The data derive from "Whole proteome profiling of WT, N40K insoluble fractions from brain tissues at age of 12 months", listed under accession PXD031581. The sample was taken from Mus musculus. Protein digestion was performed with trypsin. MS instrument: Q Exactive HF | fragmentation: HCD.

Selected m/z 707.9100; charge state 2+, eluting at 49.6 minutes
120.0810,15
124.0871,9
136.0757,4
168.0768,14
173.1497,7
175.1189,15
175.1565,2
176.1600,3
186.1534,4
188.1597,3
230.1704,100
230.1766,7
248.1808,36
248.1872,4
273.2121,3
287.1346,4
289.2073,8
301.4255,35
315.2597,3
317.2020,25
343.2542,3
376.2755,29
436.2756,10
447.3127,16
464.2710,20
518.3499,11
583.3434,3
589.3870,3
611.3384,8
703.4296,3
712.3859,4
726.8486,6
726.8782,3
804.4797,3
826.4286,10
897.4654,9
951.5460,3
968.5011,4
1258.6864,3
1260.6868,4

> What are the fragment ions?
{"376.2755": "y1", "447.3127": "y2", "518.3499": "y3", "589.3870": "y4", "703.4296": "y5", "804.4797": "y6", "951.5460": "y7", "317.2020": "b1", "464.2710": "b2", "611.3384": "b3", "712.3859": "b4", "826.4286": "b5", "897.4654": "b6", "968.5011": "b7", "289.2073": "a1", "436.2756": "a2", "583.3434": "a3", "287.1346": "int TNA", "120.0810": "imm(F)", "230.1704": "intact tag"}

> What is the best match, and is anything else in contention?
[TMT6plex]-SFFTNAAAK[TMT6plex] (confidence 99%)

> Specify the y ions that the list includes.
y1, y2, y3, y4, y5, y6 and y7.

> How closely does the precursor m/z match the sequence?
Taking 707.9084 as the calculated m/z, the error equals +2.3 ppm.